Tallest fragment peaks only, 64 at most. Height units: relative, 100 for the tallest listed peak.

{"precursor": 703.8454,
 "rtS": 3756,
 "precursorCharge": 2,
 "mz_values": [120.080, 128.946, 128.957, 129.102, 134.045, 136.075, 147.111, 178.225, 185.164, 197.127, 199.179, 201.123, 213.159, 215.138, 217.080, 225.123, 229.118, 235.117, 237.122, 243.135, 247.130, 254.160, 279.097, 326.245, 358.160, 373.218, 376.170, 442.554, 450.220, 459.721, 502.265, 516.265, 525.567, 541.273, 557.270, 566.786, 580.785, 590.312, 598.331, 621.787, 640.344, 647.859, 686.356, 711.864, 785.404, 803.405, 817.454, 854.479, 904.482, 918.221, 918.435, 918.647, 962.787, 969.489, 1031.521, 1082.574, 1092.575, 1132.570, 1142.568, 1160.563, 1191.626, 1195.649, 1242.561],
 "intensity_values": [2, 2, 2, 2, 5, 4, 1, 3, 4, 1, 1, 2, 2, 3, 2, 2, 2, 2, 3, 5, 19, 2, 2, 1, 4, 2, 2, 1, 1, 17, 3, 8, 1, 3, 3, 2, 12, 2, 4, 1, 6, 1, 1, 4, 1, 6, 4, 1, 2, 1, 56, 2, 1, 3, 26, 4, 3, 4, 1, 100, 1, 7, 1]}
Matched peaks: [(134.045, "y1 +D"), (247.130, "y2 +I"), (376.170, "y3 +E"), (254.160, "b2 +RP"), (541.273, "b5 +TGE"), (640.344, "b6 +V"), (803.405, "b7 +Y"), (918.435, "b8 +D"), (459.721, "b8²⁺"), (1031.521, "b9 +I"), (516.265, "b9²⁺"), (1160.563, "b10 +E"), (580.785, "b10²⁺"), (229.118, "y2-H2O"), (358.160, "y3-H2O"), (785.404, "b7-H2O"), (1132.570, "a10"), (215.138, "int(IE-CO)"), (225.123, "int(IE-H2O)"), (243.135, "int(IE)"), (279.097, "int(YD)"), (136.075, "imm Y")]
Assignment: RPTGEVYDIEID
Estimated confidence: 99%
PTMs: none | Formula: C61H95N15O23 | Precursor error: +2.6 ppm | Intensity explained: 77% | Bonds covered: 8 of 11 | Source protein: Alpha-2-HS-glycoprotein (AHSG, P12763) | Protein positions: 72-83 | Organism: Bos taurus | Measured neutral mass: 1405.676 Da | Specificity: one end was not made by the enzyme | Order taken from the database: R1-P2, T3-E5

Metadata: The sample was taken from Mus musculus. Recorded for this sample: strain: MIN6; material: small extracellular vesicles from beta cells; treatment: pro-inflammatory cytokines. Proteins were cut into peptides with trypsin. The instrument in this experiment was Orbitrap Fusion Lumos; ions were fragmented by HCD.